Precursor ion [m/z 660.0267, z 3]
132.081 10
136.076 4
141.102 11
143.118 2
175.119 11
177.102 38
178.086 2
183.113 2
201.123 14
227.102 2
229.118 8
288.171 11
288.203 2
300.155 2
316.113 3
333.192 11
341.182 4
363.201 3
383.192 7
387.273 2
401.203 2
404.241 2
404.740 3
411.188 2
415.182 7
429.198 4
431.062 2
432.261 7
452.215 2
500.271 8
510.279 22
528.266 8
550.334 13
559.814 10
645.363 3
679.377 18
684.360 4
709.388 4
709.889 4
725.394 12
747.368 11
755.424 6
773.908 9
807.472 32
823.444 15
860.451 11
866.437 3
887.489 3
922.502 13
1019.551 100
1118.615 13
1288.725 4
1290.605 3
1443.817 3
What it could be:
1) [Carbamidomethyl]-FKVEEGIVPDKEYVLR - 0.85
PTMs: carbamidomethylation on the N-terminus; Elemental formula: C91H144N22O27; Theoretical neutral mass: 1977.0571 Da; Error: +0.6 ppm; Intensity explained: 78%; Protein: Titin (Ttn, A2ASS6); Location: 16133-16148; Neutral mass: 1977.058 Da
Fragment ions: y8 = 1019.551; a1 = 177.102; y6 = 807.472; y8^2 = 510.279; y5 = 679.377; y14^2 = 823.444; int VE-CO = 201.123; y7 = 922.502; y4 = 550.334; y9 = 1118.615; b7 = 860.451; b2 = 333.192; y1 = 175.119; b6 = 747.368; y9^2 = 559.814; y13^2 = 773.908; int VE = 229.118; int VEEG = 415.182; b3 = 432.261; y12^2 iso1 = 709.889; y12^2 = 709.388; immonium Y = 136.076; int EEGI = 429.198; y11 = 1288.725; int PDK = 341.182; int EEG = 316.113; y15^2 = 887.489; int EGI = 300.155; y2 = 288.203; y3 = 387.273; y6^2 = 404.241

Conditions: The sample was sourced from Mus musculus. The digestion used trypsin. The mass spectrometer was Q Exactive.